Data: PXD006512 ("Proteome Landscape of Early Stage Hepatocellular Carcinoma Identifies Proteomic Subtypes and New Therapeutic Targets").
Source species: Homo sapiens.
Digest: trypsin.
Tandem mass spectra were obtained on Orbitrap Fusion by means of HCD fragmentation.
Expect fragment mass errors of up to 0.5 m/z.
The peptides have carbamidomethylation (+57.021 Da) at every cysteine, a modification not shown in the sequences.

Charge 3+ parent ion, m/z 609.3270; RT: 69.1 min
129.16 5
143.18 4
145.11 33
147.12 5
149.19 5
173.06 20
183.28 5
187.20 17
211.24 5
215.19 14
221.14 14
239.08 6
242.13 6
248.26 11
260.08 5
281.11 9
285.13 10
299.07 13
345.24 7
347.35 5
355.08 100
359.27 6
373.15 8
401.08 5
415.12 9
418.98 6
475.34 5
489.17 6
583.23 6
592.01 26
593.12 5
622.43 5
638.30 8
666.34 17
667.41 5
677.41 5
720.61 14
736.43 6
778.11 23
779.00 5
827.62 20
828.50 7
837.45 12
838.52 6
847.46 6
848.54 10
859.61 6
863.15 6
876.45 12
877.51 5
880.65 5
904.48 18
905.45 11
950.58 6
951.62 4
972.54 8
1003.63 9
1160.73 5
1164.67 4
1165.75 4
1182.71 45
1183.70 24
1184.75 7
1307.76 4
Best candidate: TAVDSGIPLLTNFQVTK with a sodium ion in place of a proton (+21.982 Da); the site is not settled
Reliability: 90%
From protein: Carbamoyl-phosphate synthase [ammonia], mitochondrial (CPS1, P31327)
Protein's organism: Homo sapiens
Measured neutral mass: 1824.959 Da
Assignments:
129.16 5 y1-H2O+
143.18 4 n/a
145.11 33 a2+
147.12 5 y1+
149.19 5 n/a
173.06 20 b2+
183.28 5 n/a
187.20 17 n/a
211.24 5 n/a
215.19 14 n/a
221.14 14 n/a
239.08 6 n/a
242.13 6 n/a
248.26 11 y2+
260.08 5 n/a
281.11 9 n/a
285.13 10 n/a
299.07 13 n/a
345.24 7 n/a
347.35 5 y3+
355.08 100 n/a
359.27 6 n/a
373.15 8 b8-H2O++
401.08 5 n/a
415.12 9 n/a
418.98 6 n/a
475.34 5 y4+
489.17 6 n/a
583.23 6 n/a
592.01 26 n/a
593.12 5 n/a
622.43 5 y5+
638.30 8 a7+
666.34 17 b7+
667.41 5 n/a
677.41 5 n/a
720.61 14 n/a
736.43 6 y6+
778.11 23 y14++
779.00 5 n/a
827.62 20 y15++
828.50 7 n/a
837.45 12 y7+
838.52 6 y7+ iso1
847.46 6 n/a
848.54 10 n/a
859.61 6 n/a
863.15 6 y16++
876.45 12 b9+
877.51 5 b9+ iso1
880.65 5 n/a
904.48 18 n/a
905.45 11 n/a
950.58 6 y8+
951.62 4 y8+ iso1
972.54 8 n/a
1003.63 9 n/a
1160.73 5 y10+
1164.67 4 n/a
1165.75 4 n/a
1182.71 45 n/a
1183.70 24 n/a
1184.75 7 n/a
1307.76 4 n/a